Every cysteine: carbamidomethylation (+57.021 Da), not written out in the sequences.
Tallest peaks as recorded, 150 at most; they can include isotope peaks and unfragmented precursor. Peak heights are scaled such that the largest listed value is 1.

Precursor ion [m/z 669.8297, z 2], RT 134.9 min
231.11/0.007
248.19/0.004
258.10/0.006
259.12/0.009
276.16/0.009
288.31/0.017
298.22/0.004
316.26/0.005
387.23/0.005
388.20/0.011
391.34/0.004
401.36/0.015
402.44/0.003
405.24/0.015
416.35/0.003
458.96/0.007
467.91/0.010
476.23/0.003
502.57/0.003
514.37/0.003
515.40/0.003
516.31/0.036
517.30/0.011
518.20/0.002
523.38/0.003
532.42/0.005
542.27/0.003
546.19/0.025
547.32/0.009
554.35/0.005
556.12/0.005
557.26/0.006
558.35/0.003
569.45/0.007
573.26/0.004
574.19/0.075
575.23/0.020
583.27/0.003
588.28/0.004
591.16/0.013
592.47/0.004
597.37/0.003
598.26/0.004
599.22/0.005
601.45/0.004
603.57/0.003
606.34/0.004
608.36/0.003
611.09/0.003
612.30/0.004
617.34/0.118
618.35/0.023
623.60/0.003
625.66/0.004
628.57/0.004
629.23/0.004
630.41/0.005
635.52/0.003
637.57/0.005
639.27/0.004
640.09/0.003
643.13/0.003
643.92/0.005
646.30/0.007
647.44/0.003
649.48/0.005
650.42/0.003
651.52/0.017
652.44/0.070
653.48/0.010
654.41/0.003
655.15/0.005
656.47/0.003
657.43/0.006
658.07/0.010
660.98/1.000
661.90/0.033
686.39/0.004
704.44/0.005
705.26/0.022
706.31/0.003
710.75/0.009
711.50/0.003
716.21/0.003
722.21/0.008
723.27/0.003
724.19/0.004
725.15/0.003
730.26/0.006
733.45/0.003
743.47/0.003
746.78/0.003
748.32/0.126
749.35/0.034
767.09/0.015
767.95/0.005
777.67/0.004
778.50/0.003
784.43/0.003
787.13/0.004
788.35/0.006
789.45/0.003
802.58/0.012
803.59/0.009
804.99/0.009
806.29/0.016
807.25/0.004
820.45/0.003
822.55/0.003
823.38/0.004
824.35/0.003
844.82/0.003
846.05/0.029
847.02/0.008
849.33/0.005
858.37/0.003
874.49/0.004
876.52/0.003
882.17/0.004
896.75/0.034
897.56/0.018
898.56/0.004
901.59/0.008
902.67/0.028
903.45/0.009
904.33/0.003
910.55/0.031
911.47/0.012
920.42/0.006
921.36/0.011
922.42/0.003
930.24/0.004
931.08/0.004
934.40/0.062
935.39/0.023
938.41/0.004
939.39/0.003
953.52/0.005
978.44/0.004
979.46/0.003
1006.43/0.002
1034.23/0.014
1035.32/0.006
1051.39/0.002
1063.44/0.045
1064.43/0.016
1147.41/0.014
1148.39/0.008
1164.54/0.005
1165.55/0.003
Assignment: QFEWMTDIIR
Confidence: 99%
Modified residues: none
Formula: C61H91N15O17S
Precursor error: +0.8 ppm
Cleavages seen: 5 of 9
Residues the ladder does not order: Q1-F2, D7-R10
Marked peaks:
precursor-H2O^2 660.98
y6 748.32
y5 617.34
b4-NH3 574.19
y7 934.40
y8 1063.44
y4 516.31
y6+i 749.35
y5+i 618.35
y7+i 935.39
b5-NH3 705.26
b4-NH3+i 575.23
y8+i 1064.43
y4+i 517.30
b5-NH3+i 706.31

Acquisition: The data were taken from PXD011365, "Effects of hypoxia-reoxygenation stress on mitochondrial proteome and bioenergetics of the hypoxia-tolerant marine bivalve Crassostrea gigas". Organism of origin: Magallana gigas. Sample details: material: gill mitochondria; extract: phosphoprotein-enriched mitochondrial proteins. Protease: trypsin. The fragments were produced by CID. MS2 resolution: low (0.5 m/z tolerance).